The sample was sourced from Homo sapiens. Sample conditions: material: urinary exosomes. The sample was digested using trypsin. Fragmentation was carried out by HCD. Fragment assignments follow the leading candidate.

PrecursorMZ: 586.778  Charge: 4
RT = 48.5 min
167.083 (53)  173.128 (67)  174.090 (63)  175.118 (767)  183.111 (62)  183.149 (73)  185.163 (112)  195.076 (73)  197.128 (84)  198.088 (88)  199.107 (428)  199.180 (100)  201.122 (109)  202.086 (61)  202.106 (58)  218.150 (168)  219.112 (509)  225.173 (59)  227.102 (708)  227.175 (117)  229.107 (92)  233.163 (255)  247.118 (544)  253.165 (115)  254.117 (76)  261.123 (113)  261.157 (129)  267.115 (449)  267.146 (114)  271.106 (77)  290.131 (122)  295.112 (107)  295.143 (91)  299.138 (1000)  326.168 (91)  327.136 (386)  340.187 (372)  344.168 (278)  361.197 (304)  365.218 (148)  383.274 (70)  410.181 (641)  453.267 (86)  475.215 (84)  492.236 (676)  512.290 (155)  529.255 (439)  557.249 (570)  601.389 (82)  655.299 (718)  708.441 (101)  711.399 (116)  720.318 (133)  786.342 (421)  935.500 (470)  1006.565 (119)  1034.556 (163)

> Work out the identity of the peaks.
y1 175.118 | y2 361.197 | y3 492.236 | y4 655.299 | y5 786.342 | y6++ 475.215 | b2 327.136 | b7 935.500 | b8 1034.556 | y2-NH3 344.168 | a2 299.138 | a8 1006.565 | internal-PEV 326.168 | internal-ILR 383.274

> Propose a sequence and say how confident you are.
YYILRPEVMETYMYMWR (high, 99%)

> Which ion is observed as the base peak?
Peak m/z 299.138 -> a2: the first 2 residues (YY), charge 1+, minus CO.

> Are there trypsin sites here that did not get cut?
There are none.

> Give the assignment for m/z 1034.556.
Peak at m/z 1034.556, assigned b8: the first 8 residues (YYILRPEV), charge 1+.